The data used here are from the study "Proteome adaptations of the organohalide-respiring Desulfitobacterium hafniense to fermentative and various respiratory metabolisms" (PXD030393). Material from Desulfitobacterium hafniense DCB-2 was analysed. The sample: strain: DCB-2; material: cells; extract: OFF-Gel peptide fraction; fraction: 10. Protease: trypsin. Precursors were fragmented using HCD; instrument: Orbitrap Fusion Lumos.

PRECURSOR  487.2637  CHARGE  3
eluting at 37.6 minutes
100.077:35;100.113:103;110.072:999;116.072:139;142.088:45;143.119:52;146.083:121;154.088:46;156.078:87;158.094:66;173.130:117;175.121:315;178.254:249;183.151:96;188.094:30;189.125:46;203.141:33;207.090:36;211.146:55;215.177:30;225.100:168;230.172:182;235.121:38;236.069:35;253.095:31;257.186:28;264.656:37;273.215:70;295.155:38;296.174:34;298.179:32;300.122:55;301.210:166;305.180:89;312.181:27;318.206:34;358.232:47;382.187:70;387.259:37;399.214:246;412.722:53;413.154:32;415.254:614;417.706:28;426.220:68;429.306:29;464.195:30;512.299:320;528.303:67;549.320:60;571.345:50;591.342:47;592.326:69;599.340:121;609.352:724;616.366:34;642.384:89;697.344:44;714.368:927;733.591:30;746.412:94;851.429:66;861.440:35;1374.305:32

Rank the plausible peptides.
(+229.16)-ANP(+15.99)ADHPLSHR
Chance of being right: 0.90

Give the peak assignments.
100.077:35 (unassigned);100.113:103 (unassigned);110.072:999 (imm(H));116.072:139 (unassigned);142.088:45 (unassigned);143.119:52 (unassigned);146.083:121 (unassigned);154.088:46 (unassigned);156.078:87 (unassigned);158.094:66 (y1-NH3);173.130:117 (unassigned);175.121:315 (y1);178.254:249 (unassigned);183.151:96 (internal PL-CO);188.094:30 (unassigned);189.125:46 (unassigned);203.141:33 (unassigned);207.090:36 (internal SH-H2O);211.146:55 (internal PL);215.177:30 (unassigned);225.100:168 (internal SH);230.172:182 (intact tag);235.121:38 (internal HP);236.069:35 (unassigned);253.095:31 (internal DH);257.186:28 (unassigned);264.656:37 (unassigned);273.215:70 (a1);295.155:38 (y2-NH3);296.174:34 (y5-H2O(2+));298.179:32 (internal PLS);300.122:55 (internal P(+15.99)AD);301.210:166 (b1);305.180:89 (y5(2+));312.181:27 (y2);318.206:34 (unassigned);358.232:47 (unassigned);382.187:70 (y3-NH3);387.259:37 (a2);399.214:246 (y3);412.722:53 (unassigned);413.154:32 (unassigned);415.254:614 (b2);417.706:28 (b6-NH3(2+));426.220:68 (b6(2+));429.306:29 (unassigned);464.195:30 (unassigned);512.299:320 (y4);528.303:67 (b3);549.320:60 (unassigned);571.345:50 (a4);591.342:47 (y5-H2O);592.326:69 (y5-NH3);599.340:121 (b4);609.352:724 (y5);616.366:34 (unassigned);642.384:89 (unassigned);697.344:44 (b5-NH3);714.368:927 (b5);733.591:30 (unassigned);746.412:94 (y6);851.429:66 (b6);861.440:35 (y7);1374.305:32 (unassigned)